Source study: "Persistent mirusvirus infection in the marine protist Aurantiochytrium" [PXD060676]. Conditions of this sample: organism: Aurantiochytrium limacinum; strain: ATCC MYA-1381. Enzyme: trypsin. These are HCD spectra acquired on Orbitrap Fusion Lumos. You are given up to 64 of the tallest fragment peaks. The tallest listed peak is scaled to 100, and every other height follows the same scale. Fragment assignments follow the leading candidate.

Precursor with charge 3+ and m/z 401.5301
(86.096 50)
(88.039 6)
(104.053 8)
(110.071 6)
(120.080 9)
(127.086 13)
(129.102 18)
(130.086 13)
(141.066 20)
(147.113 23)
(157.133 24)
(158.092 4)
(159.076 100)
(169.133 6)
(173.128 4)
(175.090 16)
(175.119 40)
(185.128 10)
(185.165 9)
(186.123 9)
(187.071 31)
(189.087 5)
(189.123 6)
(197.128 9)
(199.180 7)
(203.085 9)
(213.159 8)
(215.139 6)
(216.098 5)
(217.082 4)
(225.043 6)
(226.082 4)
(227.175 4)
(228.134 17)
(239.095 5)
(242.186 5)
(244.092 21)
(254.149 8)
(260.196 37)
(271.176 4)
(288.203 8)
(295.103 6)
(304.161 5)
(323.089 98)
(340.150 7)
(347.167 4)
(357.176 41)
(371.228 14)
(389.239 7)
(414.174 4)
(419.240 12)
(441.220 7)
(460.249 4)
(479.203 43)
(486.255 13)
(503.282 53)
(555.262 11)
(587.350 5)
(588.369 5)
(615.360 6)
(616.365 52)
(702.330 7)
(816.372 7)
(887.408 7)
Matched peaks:
y1 +R: 175.119
y2 +E: 304.161
y3 +H: 441.220
y4 +N: 555.262
y5 +F: 702.330
y6 +N: 816.372
y7 +A: 887.408
b2 +LA: 185.128
y1-NH3: 158.092
a2: 157.133
imm(L/I): 86.096
imm(M): 104.053
imm(H): 110.071
imm(F): 120.080
Sequence: LAMANFNHER 99%
Modified residues: none
Molecular formula: C51H79N17O15S
Cleavage: one end was not made by the enzyme